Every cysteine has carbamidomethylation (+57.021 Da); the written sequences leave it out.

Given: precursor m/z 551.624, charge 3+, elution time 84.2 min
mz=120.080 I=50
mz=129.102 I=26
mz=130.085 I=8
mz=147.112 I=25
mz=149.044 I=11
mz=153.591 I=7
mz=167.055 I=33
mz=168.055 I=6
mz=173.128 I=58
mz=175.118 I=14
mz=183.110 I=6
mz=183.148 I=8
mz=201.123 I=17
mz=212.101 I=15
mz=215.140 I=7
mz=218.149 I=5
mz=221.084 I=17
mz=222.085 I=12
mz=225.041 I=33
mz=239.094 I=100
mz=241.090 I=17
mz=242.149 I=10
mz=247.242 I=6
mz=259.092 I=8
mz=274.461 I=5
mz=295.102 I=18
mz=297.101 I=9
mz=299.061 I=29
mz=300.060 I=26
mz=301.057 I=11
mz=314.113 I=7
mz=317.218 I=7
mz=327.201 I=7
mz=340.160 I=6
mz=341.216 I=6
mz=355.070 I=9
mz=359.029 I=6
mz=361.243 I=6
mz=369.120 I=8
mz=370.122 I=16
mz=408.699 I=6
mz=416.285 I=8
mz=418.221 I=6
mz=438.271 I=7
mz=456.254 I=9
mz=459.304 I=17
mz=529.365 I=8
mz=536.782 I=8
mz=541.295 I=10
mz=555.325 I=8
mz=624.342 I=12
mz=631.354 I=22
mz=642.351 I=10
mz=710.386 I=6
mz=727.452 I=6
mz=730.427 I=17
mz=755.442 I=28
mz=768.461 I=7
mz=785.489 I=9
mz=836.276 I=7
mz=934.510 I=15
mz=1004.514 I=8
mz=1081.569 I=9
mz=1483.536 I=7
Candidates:
  SLEEIFGFVGDGVKR	99%
Species: Nitrospira moscoviensis | Precursor neutral mass: 1651.850 Da | Residues whose order the peaks leave open: S1-L2, E3-I5, G7-F8, G10-D11, G12-K14
Fragment ions: {"175.118": "y1+", "459.304": "y4+", "631.354": "y6+", "730.427": "y7+", "934.510": "y9+", "1081.569": "y10+", "541.295": "y10++", "201.123": "b2+", "183.110": "b2-H2O+", "1004.514": "b9-H2O+", "173.128": "a2+", "120.080": "imm F"}
Probably mixed in: ARLDVSLLQQLVVAK, 3+, precursor 551.67. Ions: y1+ 147.112, y2+ 218.149, y3+ 317.218, y4+ 416.285, b4+ 456.254, b5+ 555.325, b7+ 755.442, y7+ 785.489

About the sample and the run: Derived from Nitrospira moscoviensis. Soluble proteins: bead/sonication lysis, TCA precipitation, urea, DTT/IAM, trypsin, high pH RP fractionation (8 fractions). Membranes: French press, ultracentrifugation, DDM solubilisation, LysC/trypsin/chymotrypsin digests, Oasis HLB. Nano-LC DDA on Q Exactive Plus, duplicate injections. Digest: trypsin.